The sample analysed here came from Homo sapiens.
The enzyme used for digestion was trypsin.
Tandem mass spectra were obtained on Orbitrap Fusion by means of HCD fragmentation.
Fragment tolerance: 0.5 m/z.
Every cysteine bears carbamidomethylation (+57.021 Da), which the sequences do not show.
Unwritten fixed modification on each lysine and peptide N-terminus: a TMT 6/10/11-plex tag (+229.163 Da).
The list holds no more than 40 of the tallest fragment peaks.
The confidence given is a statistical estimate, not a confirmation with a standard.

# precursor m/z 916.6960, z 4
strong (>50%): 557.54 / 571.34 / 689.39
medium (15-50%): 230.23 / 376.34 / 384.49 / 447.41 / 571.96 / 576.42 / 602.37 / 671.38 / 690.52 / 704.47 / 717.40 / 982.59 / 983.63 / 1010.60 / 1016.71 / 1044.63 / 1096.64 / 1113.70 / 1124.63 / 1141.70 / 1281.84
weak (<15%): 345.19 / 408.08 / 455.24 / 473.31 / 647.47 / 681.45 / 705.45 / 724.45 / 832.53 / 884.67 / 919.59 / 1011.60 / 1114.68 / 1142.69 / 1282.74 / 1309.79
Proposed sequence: GEGESPPVNGT(fo)DEAAGATGDAIEPAPPSQGAEAK (prob. 30%); GEGESPPVNGTDEAAGATGDAIEPAPPS(fo)QGAEAK (prob. 25%); GEGESPPVNGTDEAAGAT(fo)GDAIEPAPPSQGAEAK (prob. 15%)
Observed mass: 3662.755 Da
What each peak is (first sequence): 345.19 is b5++, 376.34 is y1+, 447.41 is y2+, 455.24 is b3-H2O+, 473.31 is b3+, 557.54 is y9++, 576.42 is y3+, 602.37 is b4+, 647.47 is y4+, 671.38 is b5-H2O+, 689.39 is b5+, 690.52 is b5+ 13C, 704.47 is y5+, 705.45 is y5+ 13C, 832.53 is y6+, 919.59 is y7+, 982.59 is b8+, 983.63 is b8+ 13C, 1016.71 is y8+, 1096.64 is b9+, 1113.70 is y9+, 1114.68 is y9+ 13C, 1281.84 is y11+